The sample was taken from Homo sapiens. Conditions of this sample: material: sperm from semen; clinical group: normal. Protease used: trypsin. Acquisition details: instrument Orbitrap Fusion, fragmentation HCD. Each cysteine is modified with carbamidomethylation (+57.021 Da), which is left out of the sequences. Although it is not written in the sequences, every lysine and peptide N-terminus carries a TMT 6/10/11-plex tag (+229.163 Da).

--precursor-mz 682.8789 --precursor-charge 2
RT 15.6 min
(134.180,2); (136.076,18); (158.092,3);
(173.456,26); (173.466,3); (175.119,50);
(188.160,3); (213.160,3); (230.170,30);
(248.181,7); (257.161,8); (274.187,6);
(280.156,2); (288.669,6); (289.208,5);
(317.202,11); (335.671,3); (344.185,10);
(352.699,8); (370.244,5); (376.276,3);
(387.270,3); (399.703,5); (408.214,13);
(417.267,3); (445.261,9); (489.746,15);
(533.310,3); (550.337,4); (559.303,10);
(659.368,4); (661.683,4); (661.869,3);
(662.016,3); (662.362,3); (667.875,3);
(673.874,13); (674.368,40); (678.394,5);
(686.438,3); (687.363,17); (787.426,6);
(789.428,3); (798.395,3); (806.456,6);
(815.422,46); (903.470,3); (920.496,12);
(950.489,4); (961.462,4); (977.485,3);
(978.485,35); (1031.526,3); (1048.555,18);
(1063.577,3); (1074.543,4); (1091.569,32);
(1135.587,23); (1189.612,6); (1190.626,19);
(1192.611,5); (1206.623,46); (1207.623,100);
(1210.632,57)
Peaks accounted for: 175.12 (y1); 274.19 (y2); 387.27 (y3); 550.34 (y4); 678.39 (y5); 806.46 (y6); 920.50 (y7); 1048.56 (y8); 317.20 (b1); 445.26 (b2); 559.30 (b3); 687.36 (b4); 815.42 (b5); 978.49 (b6); 1091.57 (b7); 158.09 (y1-NH3); 257.16 (y2-NH3); 370.24 (y3-NH3); 533.31 (y4-NH3); 789.43 (y6-NH3); 903.47 (y7-NH3); 1031.53 (y8-NH3); 798.40 (b5-NH3); 961.46 (b6-NH3); 1074.54 (b7-NH3); 289.21 (a1); 417.27 (a2); 659.37 (a4); 787.43 (a5); 950.49 (a6); 1063.58 (a7); 673.87 (precursor-H2O++); 674.37 (precursor-NH3++); 213.16 (int. LV); 136.08 (immonium Y); 230.17 (tag ion)
Best hit: SQNQQYLVR
Match confidence: 0.99
Formula: C56[13C]4H98N17[15N]O18; Calculated monoisotopic mass: 1363.7411 Da; Precursor mass error: +1.6 ppm; Bond coverage: 8 of 8; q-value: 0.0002; Measured neutral mass: 1363.743 Da; Order taken from the database: none